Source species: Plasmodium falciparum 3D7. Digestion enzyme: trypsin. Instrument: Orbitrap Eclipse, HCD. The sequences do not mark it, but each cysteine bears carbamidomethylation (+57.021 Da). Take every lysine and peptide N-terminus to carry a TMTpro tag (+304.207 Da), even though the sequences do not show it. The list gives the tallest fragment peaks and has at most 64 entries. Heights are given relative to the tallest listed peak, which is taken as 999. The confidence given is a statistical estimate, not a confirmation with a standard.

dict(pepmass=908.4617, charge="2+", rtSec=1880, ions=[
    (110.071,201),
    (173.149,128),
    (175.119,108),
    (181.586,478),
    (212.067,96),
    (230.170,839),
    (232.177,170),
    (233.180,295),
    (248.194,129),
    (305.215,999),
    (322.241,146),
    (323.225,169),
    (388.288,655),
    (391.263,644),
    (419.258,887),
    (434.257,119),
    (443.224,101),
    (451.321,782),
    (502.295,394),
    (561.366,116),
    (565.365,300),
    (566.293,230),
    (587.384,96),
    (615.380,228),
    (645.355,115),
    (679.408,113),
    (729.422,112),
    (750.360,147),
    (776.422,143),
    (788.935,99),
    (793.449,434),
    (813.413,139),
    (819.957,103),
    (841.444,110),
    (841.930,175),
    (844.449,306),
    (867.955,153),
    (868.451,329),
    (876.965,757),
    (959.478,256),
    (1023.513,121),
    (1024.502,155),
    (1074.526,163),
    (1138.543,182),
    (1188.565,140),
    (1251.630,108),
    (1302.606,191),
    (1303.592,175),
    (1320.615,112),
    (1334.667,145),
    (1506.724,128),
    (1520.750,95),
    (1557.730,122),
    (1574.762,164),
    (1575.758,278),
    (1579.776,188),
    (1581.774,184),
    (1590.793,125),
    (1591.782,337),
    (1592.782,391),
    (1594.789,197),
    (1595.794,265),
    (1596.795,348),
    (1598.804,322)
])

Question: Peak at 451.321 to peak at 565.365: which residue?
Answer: The two peaks differ by 114.044; this matches asparagine (N), residue mass 114.043.

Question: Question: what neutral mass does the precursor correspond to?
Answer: Computed: 1814.909 Da. Method: (m/z − 1.00728) × 2.

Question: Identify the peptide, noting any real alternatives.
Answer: NM[Oxidation]LNDDNNNK
Estimated probability: 99%

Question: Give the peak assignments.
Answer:
mz,ion
305.215,whole tag
419.258,b1
451.321,y1
391.263,a1
793.449,y4
502.295,b2-CH4SO
844.449,b5-CH4SO
565.365,y2
959.478,b6-CH4SO
566.293,b2
615.380,b3-CH4SO
776.422,y4-NH3
1023.513,y6
679.408,y3
729.422,b4-CH4SO